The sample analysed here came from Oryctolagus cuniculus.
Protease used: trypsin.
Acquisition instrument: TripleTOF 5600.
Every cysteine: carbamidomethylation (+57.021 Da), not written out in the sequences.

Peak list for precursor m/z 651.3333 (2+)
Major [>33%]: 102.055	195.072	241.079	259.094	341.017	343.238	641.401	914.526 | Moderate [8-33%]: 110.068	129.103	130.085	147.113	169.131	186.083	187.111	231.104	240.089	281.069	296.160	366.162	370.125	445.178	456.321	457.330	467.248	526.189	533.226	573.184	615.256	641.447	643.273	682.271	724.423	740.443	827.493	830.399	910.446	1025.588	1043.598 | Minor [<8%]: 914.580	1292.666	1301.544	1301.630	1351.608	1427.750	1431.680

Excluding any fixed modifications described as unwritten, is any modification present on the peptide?
No reportable modification.

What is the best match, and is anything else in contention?
EEESSVGQIPVK
Certainty: high

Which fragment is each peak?
- a1, 102.055
- y1-H2O, 129.103
- y1-NH3, 130.085
- y1, 147.113
- b2, 259.094
- y3, 343.238
- b3-H2O, 370.125
- y4, 456.321
- y6, 641.401
- y9, 914.526